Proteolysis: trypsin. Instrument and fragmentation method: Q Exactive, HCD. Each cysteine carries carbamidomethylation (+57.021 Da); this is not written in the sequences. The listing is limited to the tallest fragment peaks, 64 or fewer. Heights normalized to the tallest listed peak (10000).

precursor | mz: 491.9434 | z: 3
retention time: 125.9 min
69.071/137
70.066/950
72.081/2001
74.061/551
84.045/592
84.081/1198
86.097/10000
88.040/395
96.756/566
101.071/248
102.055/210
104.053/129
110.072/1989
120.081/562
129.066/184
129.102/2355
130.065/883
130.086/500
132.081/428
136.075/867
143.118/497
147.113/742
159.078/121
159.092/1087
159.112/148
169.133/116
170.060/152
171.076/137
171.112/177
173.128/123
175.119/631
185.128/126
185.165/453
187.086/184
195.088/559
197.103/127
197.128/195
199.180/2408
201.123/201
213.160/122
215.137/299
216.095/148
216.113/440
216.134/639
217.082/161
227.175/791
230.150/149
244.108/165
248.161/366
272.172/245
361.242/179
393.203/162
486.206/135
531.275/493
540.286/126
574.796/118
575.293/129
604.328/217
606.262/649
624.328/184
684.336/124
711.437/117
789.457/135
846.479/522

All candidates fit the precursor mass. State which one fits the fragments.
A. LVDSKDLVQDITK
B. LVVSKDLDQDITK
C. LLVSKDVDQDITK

C: LLVSKDVDQDITK. b and y ion matches: 6 for A, 6 for B and 9 for C.

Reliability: 99%
Fragment matches:
mz,ion
72.081,immonium V
74.061,y1^2
84.045,immonium Q-NH3
84.081,immonium K-NH3
86.097,immonium L/I
88.040,immonium D
101.071,immonium Q
129.102,y1-H2O
130.086,y1-NH3
147.113,y1
185.165,internal LV-CO
197.128,internal IT-H2O
199.180,a2
213.160,internal LV
215.137,internal IT
216.134,internal SK
227.175,b2
230.150,y2-H2O
248.161,y2
361.242,y3
531.275,y9^2
574.796,y10^2
575.293,y10^2 13C
604.328,y5
624.328,y11^2